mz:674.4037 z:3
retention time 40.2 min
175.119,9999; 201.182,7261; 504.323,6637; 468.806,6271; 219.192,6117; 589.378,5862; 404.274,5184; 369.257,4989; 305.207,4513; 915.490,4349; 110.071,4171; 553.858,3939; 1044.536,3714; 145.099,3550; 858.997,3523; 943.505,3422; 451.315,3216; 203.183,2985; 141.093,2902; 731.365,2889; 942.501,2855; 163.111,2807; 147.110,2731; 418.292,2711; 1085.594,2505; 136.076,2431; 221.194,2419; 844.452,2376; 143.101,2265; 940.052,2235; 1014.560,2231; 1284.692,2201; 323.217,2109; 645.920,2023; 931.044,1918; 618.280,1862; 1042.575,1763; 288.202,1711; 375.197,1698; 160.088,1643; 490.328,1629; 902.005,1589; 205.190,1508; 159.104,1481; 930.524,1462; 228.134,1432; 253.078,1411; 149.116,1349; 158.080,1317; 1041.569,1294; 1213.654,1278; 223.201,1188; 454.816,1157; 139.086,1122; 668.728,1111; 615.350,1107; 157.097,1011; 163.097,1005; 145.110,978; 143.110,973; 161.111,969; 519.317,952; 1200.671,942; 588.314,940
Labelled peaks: y1 (175.119) | b1++ (369.257) | y3 (375.197) | b3++ (468.806) | b4++ (504.323) | b5++ (553.858) | b6++ (589.378) | y5 (618.280) | b7++ (645.920) | prec-NH3+++ (668.728) | y6 (731.365) | y7 (844.452) | y8 (915.490) | y9 (1014.560) | y10 (1085.594) | y11 (1213.654) | y12 (1284.692)
Assignment: (itraq8)-K(itraq8)AQAVAIINEAER
Confidence in the match: high
Explained intensity: 37%
From protein: Laminin subunit gamma-1 (C7M84_012048, A0A3R7NXU5)
Organism: Penaeus vannamei
Measured neutral mass: 2020.189 Da

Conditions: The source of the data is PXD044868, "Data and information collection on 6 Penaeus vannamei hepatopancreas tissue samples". This one is from Penaeus vannamei. Sample details: material: hepatopancreas; treatment: white spot syndrome virus infection; time: 12 h post infection. enzyme=trypsin. Instrument of acquisition: Q Exactive HF.